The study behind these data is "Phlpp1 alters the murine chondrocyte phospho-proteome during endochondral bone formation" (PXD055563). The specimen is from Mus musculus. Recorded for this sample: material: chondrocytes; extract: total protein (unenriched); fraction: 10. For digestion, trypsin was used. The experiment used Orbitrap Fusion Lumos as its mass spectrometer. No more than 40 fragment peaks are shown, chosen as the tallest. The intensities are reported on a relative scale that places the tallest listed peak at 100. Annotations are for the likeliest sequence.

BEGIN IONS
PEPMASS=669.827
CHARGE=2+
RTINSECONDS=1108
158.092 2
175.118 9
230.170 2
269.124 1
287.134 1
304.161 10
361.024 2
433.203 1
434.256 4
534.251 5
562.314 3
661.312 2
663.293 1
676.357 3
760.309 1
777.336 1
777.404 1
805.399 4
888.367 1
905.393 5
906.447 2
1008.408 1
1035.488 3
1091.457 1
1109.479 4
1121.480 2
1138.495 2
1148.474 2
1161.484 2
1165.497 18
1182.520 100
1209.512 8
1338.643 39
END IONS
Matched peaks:
175.118 y1 +R
304.161 y2 +E
433.203 y3 +E
534.251 y4 +T
663.293 y5 +E
777.336 y6 +N
905.393 y7 +Q
434.256 b1 +(+304.21)-E
562.314 b2 +Q
676.357 b3 +N
805.399 b4 +E
906.447 b5 +T
1035.488 b6 +E
158.092 y1-NH3
287.134 y2-NH3
760.309 y6-NH3
888.367 y7-NH3
777.404 a4
661.312 p-NH3++
1338.643 p
Shortlist:
* (+304.21)-EQNETEER [99%]
Elemental formula: C47[13C]7H88N14[15N]2O23; Monoisotopic mass: 1337.6384 Da; Residues the ladder does not order: none